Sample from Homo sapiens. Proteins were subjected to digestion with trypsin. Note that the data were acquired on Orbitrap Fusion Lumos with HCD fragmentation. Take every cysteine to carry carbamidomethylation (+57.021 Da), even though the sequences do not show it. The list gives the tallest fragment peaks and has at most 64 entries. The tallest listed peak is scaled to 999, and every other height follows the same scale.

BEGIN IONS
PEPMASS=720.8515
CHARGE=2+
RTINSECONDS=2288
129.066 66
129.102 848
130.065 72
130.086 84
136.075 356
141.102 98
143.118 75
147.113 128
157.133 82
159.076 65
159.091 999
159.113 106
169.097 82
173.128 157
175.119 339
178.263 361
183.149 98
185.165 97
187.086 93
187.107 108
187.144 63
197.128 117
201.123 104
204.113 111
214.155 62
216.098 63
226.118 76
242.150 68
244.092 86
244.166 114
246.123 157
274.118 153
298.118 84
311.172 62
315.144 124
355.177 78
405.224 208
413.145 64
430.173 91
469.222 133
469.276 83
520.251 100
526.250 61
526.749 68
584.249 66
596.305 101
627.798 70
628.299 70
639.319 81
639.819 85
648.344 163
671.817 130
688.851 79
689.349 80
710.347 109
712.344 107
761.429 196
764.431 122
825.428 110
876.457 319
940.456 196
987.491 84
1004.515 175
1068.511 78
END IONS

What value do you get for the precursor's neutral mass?
The value is 1439.688 Da, the product of (m/z − 1.00728) and 2.

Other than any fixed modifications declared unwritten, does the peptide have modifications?
Yes, it has oxidation on M10.

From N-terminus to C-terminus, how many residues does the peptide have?
11 residues in total.

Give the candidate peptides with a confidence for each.
VSWQDLKDFM[+15.9949]R (confidence 99%)

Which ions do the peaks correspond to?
{"imm W": 159.09, "a2": 159.11, "b2-H2O": 169.10, "y1": 175.12, "b2": 187.11, "b3-H2O": 355.18, "y3-CH4SO": 405.22, "internal WQD": 430.17, "y3": 469.22, "y4-CH4SO": 520.25, "y8-NH3(2+)": 526.25, "y8-NH3(2+) isotope": 526.75, "y4": 584.25, "y9(2+)": 627.80, "y9(2+) isotope": 628.30, "y5-CH4SO": 648.34, "parent-CH4SO(2+)": 688.85, "parent-CH4SO(2+) isotope": 689.35, "y5": 712.34, "y6-CH4SO": 761.43, "y6": 825.43, "y7-CH4SO": 876.46, "y7": 940.46, "y8-CH4SO": 1004.52, "y8": 1068.51}

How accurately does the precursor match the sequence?
The deviation from the calculated m/z of 720.8506 is +1.2 ppm.

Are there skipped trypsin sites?
The number of missed sites is 1: after K7.

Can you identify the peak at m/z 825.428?
m/z: 825.428 | Ion: y6 | Description: the last 6 residues (LKDFMR), charge 1+